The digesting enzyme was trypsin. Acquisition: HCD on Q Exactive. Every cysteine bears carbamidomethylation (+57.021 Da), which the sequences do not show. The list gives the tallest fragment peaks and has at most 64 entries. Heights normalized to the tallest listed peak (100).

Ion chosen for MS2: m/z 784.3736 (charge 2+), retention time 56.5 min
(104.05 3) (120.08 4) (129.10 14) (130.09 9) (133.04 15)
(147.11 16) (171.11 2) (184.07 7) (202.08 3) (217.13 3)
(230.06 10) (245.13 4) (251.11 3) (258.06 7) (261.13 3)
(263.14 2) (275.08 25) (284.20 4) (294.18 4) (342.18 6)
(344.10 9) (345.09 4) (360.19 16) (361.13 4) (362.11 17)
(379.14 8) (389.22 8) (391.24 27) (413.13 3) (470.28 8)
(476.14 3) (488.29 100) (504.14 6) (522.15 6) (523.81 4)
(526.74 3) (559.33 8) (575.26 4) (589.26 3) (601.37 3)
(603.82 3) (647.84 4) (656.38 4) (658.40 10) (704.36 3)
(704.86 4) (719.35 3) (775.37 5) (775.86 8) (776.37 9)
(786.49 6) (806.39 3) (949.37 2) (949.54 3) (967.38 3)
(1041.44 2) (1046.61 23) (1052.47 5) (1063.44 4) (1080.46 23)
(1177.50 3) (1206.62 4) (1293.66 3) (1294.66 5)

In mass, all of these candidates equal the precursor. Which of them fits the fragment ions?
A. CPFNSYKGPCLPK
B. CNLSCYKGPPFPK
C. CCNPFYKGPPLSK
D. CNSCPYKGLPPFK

Option D. How many b and y ions match? 2 for A, 9 for B, 2 for C and 21 for D.

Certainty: 0.99
Assigned peaks: Imm-F 120.08; y1-H2O 129.10; y1-NH3 130.09; a1 133.04; y1 147.11; internal-GL 171.11; internal-NS-H2O 184.07; internal-NS 202.08; internal-PF-CO 217.13; internal-PF 245.13; b2-NH3 258.06; internal-PY 261.13; b2 275.08; y2 294.18; internal-PPF 342.18; b3-H2O 344.10; b3-NH3 345.09; b3 362.11; internal-PYK 389.22; y3 391.24; y4-H2O 470.28; y4 488.29; b4-H2O 504.14; b4 522.15; y9++ 523.81; internal-PYKGL 559.33; b10++ 589.26; y5 601.37; y10++ 603.82; internal-PYKGLP 656.38; y6 658.40; y12++ 704.36; y12++ iso1 704.86; p-H2O++ 775.37; p-NH3++ 775.86; p-NH3++ iso1 776.37; y7 786.49; b8-H2O 949.37; y8 949.54; b8 967.38; y9 1046.61; a9 1052.47; b9-NH3 1063.44; b9 1080.46; b10 1177.50; y10 1206.62; y11 1293.66; y11 iso1 1294.66